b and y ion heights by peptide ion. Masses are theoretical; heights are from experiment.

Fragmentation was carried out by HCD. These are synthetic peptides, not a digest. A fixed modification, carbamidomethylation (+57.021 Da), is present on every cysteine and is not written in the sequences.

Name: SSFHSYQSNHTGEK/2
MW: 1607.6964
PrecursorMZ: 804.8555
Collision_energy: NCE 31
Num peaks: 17
333.1768 35 y3
434.2245 42 y4
459.1987 51 b4
546.2307 46 b5
571.2834 11 y5
644.2892 90 y11++
709.2940 29 b6
717.8235 38 y12++
731.8027 56 b13++
761.3395 9 y13++
772.3584 41 y7
837.3526 23 b7
900.4170 24 y8
1038.4275 10 b9
1063.4803 63 y9
1150.5123 100 y10
1287.5713 11 y11

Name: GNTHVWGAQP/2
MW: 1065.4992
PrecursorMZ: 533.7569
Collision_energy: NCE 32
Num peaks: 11
116.0706 100 y1
172.0717 1 b2
244.1292 2 y2
376.6774 1 b7++
410.1783 19 b4
412.1959 5 b8++
509.2467 43 b5
695.3260 15 b6
752.3475 27 b7
823.3846 41 b8
951.4431 22 b9

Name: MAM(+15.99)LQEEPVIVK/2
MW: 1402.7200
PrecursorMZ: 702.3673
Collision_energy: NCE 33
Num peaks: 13
147.1128 50 y1
203.0849 28 b2
246.1812 47 y2
350.1203 100 b3
359.2653 31 y3
463.2043 15 b4
555.3865 66 y5
591.2629 10 b5
684.4291 20 y6
720.3055 8 b6
813.4716 58 y7
941.5302 56 y8
1054.6143 64 y9

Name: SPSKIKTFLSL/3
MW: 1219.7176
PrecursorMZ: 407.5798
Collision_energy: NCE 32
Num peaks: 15
132.1019 100 y1
185.0921 38 b2
219.1339 53 y2
272.1241 6 b3
371.7265 2 b7++
400.2191 9 b4
445.2607 17 b8++
501.8028 17 b9++
513.3031 15 b5
545.3188 2 b10++
641.3981 5 b6
708.4291 2 y6
742.4457 5 b7
889.5142 6 b8
1002.5983 2 b9

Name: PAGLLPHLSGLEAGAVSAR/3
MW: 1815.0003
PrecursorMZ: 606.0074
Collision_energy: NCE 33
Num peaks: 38
169.0972 27 b2
175.1190 11 y1
226.1186 21 b3
246.1561 2 y2
252.1505 1 y5++
333.1881 16 y3
339.2027 24 b4
343.7029 48 b7++
400.2449 10 b8++
432.2565 15 y4
443.7609 6 b9++
452.2867 23 b5
472.2716 14 b10++
503.2936 12 y5
528.8137 2 b11++
549.3395 22 b6
560.3151 55 y6
593.3350 9 b12++
628.8535 2 b13++
631.3522 58 y7
634.3413 24 y13++
657.3643 1 b14++
682.8677 69 y14++
686.3984 12 b7
739.4097 6 y15++
760.3948 44 y8
799.4825 2 b8
824.4625 17 y17++
859.9810 21 y18++
873.4789 12 y9
930.5003 41 y10
943.5359 6 b10
1017.5323 100 y11
1056.6200 4 b11
1130.6165 40 y12
1185.6626 1 b12
1267.6753 9 y13
1364.7281 25 y14

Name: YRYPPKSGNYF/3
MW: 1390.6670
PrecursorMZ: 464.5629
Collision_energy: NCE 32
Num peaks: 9
166.0863 100 y1
320.1717 41 b2
329.1496 11 y2
475.2481 10 b8++
483.2350 67 b3
532.2696 20 b9++
580.2878 11 b4
677.3406 7 b5
805.4355 11 b6

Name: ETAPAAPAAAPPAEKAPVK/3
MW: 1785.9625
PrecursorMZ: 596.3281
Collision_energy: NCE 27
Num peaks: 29
147.1128 2 y1
231.0975 7 b2
302.1347 5 b3
343.2340 4 y3
414.2711 2 y4
420.2529 1 y8++
468.7793 58 y9++
470.2245 1 b5
504.2979 6 y10++
539.8164 3 y11++
541.2617 4 b6
542.3661 2 y5
575.3350 4 y12++
623.8613 100 y13++
659.3799 27 y14++
671.4086 1 y6
694.8984 14 y15++
709.3515 2 b8
742.4457 1 y7
743.4248 78 y16++
778.9434 18 y17++
780.3887 2 b9
839.4985 12 y8
851.4258 2 b10
936.5513 35 y9
1007.5884 5 y10
1078.6255 2 y11
1149.6626 1 y12
1246.7155 5 y13

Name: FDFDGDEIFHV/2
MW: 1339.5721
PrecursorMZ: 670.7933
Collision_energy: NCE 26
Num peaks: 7
255.1452 26 y2
263.1026 100 b2
402.2136 27 y3
539.7457 25 y9++
816.3887 67 y7
931.4156 58 y8
1078.4840 93 y9

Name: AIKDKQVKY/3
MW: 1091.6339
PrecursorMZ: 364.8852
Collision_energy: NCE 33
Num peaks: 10
182.0812 100 y1
185.1284 14 b2
310.1761 97 y2
409.2445 26 y3
428.2504 25 b4
454.7636 65 y7++
537.3031 18 y4
665.3981 36 y5
780.4250 57 y6
908.5200 17 y7

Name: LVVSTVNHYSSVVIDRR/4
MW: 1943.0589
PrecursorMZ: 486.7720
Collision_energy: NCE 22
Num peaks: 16
166.1137 3 y2++
213.1598 14 b2
312.2282 1 b3
449.2372 1 y11+++
466.2696 1 y8++
482.2600 1 y12+++
515.9426 4 y13+++
544.9532 22 y14+++
547.8013 1 y9++
577.9761 100 y15+++
610.9989 9 y16+++
616.3307 1 y10++
673.3522 3 y11++
722.8864 2 y12++
773.4102 3 y13++
816.9263 4 y14++

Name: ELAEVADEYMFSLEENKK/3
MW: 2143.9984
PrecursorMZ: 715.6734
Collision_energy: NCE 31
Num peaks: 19
147.1128 49 y1
243.1339 80 b2
275.2078 9 y2
314.1711 10 b3
389.2507 13 y3
518.2933 24 y4
644.8157 11 y10++
647.3359 36 y5
709.3370 13 y11++
760.4199 11 y6
766.8505 34 y12++
802.3691 100 y13++
847.4520 80 y7
851.9033 50 y14++
916.4246 13 y15++
951.9431 30 y16++
994.5204 81 y8
1125.5609 64 y9
1288.6241 36 y10

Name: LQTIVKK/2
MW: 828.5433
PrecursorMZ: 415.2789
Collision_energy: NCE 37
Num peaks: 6
147.1128 84 y1
242.1499 57 b2
275.2078 100 y2
343.1976 12 b3
374.2762 65 y3
487.3603 10 y4

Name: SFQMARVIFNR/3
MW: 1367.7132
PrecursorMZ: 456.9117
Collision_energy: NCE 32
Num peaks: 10
175.1190 9 y1
235.1077 5 b2
289.1619 1 y2
436.2303 8 y3
438.2641 9 y7++
503.7844 35 y8++
549.3143 6 y4
567.8137 100 y9++
641.3479 8 y10++
648.3828 5 y5

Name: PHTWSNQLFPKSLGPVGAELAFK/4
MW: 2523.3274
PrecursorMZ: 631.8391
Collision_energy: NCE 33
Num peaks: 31
147.1128 16 y1
183.1128 2 y3++
235.1190 26 b2
294.1812 19 y2
336.1666 5 b3
362.1641 9 b6++
365.2183 17 y3
426.1934 18 b7++
466.2660 11 y9++
478.3024 20 y4
482.7354 9 b8++
522.2460 6 b4
607.3450 18 y5
609.2780 6 b5
658.8823 8 y13++
678.3821 15 y6
707.4086 36 y14++
712.3595 5 b12++
723.3209 8 b6
735.4036 100 y7
780.9429 17 y15++
797.4122 40 b14++
837.4849 4 y16++
851.3795 20 b7
895.4728 3 b16++
931.5247 8 y9
964.4636 17 b8
988.5462 10 y10
1101.6302 3 y11
1111.5320 26 b9
1188.6624 8 y12